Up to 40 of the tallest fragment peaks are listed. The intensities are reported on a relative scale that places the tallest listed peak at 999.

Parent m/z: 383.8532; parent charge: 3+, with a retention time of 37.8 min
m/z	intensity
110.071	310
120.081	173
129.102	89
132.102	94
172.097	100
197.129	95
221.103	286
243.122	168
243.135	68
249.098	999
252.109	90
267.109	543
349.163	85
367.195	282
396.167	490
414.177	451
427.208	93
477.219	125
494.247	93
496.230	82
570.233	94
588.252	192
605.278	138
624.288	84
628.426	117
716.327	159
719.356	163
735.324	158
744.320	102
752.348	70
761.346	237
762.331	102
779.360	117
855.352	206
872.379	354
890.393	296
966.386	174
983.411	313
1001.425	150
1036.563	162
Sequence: EHFPNHQQL, 99%
Modifications: none; Calculated mass: 1148.5363 Da; Mass error: +1.3 ppm; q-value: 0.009; Organism: Homo sapiens; Neutral mass: 1148.538 Da; Stretches of unproven order: E1-H2, P4-H6
Marked peaks:
| m/z | ion |
|---|---|
| 110.071 | Imm-H |
| 120.081 | Imm-F |
| 132.102 | y1 |
| 243.135 | y2-NH3 |
| 249.098 | b2-H2O |
| 252.109 | internal-NH |
| 267.109 | b2 |
| 349.163 | internal-PNH |
| 396.167 | b3-H2O |
| 414.177 | b3 |
| 477.219 | internal-PNHQ |
| 496.230 | internal-HFPN |
| 605.278 | internal-PNHQQ |
| 744.320 | b6-H2O |
| 762.331 | b6 |
| 872.379 | b7-H2O |
| 890.393 | b7 |
| 1001.425 | b8-NH3 |

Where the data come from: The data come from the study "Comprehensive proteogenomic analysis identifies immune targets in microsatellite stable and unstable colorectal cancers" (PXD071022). The sample derives from Homo sapiens. Experimental condition: material: primary tumor tissue (colon); clinical group: colorectal adenocarcinoma; extract: HLA class I peptides (W6/32 immunoprecipitation). Digestion enzyme: none used. Data were collected on Orbitrap Ascend.